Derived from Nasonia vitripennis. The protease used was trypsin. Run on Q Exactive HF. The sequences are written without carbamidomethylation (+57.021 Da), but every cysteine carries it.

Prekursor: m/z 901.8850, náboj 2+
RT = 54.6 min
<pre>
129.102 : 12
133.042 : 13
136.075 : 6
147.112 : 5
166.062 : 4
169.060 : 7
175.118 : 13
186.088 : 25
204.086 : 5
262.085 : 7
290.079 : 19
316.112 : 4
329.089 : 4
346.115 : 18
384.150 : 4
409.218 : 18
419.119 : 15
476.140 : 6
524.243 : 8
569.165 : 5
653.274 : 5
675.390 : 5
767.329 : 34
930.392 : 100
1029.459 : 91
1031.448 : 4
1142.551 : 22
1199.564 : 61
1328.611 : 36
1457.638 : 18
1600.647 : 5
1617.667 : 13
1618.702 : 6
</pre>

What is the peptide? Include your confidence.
{"GQCEEGLVYNEDSFR": "confident"}

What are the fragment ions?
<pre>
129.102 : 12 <n/a>
133.042 : 13 <immonium C(cam)>
136.075 : 6 <immonium Y>
147.112 : 5 <n/a>
166.062 : 4 <n/a>
169.060 : 7 <b2-NH3>
175.118 : 13 <y1>
186.088 : 25 <b2>
204.086 : 5 <n/a>
262.085 : 7 <int. CE-CO>
290.079 : 19 <int. CE>
316.112 : 4 <int. EEG>
329.089 : 4 <b3-NH3>
346.115 : 18 <b3>
384.150 : 4 <n/a>
409.218 : 18 <y3>
419.119 : 15 <int. CEE>
476.140 : 6 <int. CEEG>
524.243 : 8 <y4>
569.165 : 5 <n/a>
653.274 : 5 <n/a>
675.390 : 5 <n/a>
767.329 : 34 <y6>
930.392 : 100 <y7>
1029.459 : 91 <y8>
1031.448 : 4 <n/a>
1142.551 : 22 <y9>
1199.564 : 61 <y10>
1328.611 : 36 <y11>
1457.638 : 18 <y12>
1600.647 : 5 <y13-NH3>
1617.667 : 13 <y13>
1618.702 : 6 <n/a>
</pre>

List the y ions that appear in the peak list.
y1, y3, y4, y6, y7, y8, y9, y10, y11, y12 and y13.

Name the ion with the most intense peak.
m/z 930.392 is due to y7, that is, the last 7 residues (YNEDSFR), charge 1+.